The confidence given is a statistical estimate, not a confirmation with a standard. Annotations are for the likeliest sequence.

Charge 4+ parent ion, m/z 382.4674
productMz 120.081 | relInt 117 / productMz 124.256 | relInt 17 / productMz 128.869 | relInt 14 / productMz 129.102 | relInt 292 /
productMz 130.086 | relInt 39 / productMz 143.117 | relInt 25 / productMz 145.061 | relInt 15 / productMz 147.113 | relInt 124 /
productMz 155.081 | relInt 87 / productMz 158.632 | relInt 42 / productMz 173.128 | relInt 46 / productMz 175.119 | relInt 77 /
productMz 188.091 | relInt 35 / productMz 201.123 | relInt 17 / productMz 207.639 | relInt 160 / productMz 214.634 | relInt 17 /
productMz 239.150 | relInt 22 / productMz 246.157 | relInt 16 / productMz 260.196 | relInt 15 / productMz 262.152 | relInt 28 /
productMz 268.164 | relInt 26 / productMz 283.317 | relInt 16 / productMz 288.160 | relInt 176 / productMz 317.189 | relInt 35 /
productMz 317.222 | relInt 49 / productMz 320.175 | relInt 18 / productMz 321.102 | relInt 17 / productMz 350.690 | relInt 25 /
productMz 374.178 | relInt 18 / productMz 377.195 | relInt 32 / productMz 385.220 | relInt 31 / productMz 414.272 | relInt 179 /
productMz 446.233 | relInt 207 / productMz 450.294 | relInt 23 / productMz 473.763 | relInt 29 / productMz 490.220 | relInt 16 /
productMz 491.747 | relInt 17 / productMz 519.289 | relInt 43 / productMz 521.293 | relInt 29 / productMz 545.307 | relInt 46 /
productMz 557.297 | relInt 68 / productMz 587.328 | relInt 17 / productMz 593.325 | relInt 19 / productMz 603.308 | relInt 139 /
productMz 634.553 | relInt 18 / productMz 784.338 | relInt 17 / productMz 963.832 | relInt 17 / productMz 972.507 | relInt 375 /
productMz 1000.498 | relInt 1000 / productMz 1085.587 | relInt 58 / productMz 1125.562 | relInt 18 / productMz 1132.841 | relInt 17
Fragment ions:
- b9, 1000.498
- a9, 972.507
- y1-H2O, 129.102
- y4, 414.272
- y4^2, 207.639
- y1, 147.113
- b2-NH3^2, 120.081
- int. PG, 155.081
- b10^2, 557.297
- y3, 317.222
- y1-NH3, 130.086
- b3, 385.220
- int. IPG, 268.164
- b2-NH3, 239.150
- b9-H2O^2, 491.747
- y2, 260.196
Sequences that fit:
1. VREAAMRGEIPGLK, probable
Mods: none
Calculated monoisotopic mass: 1525.8399 Da
Error: +0.4 ppm
Intensity explained: 65%
Bonds covered: 6 of 13
Protein match: Small ribosomal subunit protein uS14 (rpsN, P0AG61)
Organism: Escherichia coli
Neutral mass: 1525.840 Da
Stretches of unproven order: V1-E3, A4-E9

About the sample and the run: The material is from Escherichia coli. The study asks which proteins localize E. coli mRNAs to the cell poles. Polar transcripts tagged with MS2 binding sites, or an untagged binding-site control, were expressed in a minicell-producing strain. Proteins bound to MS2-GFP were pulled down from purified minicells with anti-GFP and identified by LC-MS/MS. Recorded for this sample: strain: chi1488 (minicell-producing); material: minicells (cell poles); extract: anti-GFP pull-down of MS2-GFP-bound RNA, on-bead tryptic digest. The digesting enzyme was trypsin. Data were collected on Q Exactive Plus. Peaks come from MaxQuant's processed lists, in which most multiply charged fragments are given as 1+.